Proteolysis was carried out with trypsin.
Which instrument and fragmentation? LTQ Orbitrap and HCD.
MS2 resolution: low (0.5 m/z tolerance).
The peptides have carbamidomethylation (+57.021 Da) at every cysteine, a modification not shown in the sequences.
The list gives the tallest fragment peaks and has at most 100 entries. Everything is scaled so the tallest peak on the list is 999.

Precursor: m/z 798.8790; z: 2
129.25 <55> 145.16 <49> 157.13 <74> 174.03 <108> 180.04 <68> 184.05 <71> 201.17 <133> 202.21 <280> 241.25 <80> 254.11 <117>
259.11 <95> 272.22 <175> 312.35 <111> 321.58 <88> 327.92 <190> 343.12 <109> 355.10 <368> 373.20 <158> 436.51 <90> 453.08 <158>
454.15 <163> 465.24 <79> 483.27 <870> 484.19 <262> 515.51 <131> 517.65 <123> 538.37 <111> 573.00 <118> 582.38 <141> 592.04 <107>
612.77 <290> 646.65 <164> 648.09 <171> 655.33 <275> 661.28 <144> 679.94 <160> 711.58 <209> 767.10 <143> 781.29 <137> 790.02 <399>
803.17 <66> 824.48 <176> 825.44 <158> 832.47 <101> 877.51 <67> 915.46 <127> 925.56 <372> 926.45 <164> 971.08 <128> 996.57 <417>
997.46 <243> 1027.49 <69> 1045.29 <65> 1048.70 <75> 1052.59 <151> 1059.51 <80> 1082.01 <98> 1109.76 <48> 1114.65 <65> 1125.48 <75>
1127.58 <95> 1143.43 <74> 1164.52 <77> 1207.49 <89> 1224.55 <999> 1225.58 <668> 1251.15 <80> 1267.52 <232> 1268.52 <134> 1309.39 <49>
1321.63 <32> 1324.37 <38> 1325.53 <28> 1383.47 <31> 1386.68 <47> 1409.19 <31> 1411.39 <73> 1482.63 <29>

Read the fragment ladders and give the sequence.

Neutral mass 1595.743 Da (precursor m/z 798.8790, 2+).

y ladder (C-terminus first), start = water + proton (19.018):
y2 272.22: +253.20 = possibly P + R
y4 483.27: +211.05 = possibly N + P
y5 582.38: +99.11 = V
y7 824.48: +242.10 = possibly E + L/I, or K/Q + N
y8 925.56: +101.08 = T
y9 996.57: +71.01 = A
y10 1127.58: +131.01 = M
y11 1224.55: +96.97 = P
y ion 1482.63: +258.08 = possibly E + E
From the final y ion to the full peptide (MH+): 114.12 = N

Take a proton (1.007) as the start and read the b series from the N-terminus:
b2 202.21: +201.20 = possibly N + S
b3 259.11: +56.90 = G
b4 373.20: +114.09 = N
b ion 1114.65: +741.45 = an unresolved gap

Joining the ladders at b 202.21 and y 1482.63: 87.08 = S

Partial sequence: NSGNPMAT{242.10}V{211.05}{253.20}.

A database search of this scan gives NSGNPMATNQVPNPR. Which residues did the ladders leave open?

NQ accounts for the 242.10 gap (calc. 242.102).
PN accounts for the 211.05 gap (calc. 211.096).
PR accounts for the 253.20 gap (calc. 253.154).
The peptide's calculated mass is 1595.747 Da.

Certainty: 99%
What each peak is: y1-H2O = 157.13; a2 = 174.03; b2-H2O = 184.05; b2 = 202.21; b3-H2O = 241.25; y2-H2O = 254.11; b3 = 259.11; y2 = 272.22; b4-H2O = 355.10; b4 = 373.20; b5-NH3 = 453.08; y4-H2O = 465.24; y4 = 483.27; y4 13C = 484.19; y5 = 582.38; y11²⁺ = 612.77; b7-NH3 = 655.33; parent-H2O²⁺ = 790.02; y7 = 824.48; y8 = 925.56; y8 13C = 926.45; y9 = 996.57; b11 = 1114.65; y10 = 1127.58; y11 = 1224.55; y11 13C = 1225.58; y12-NH3 = 1321.63; y14 = 1482.63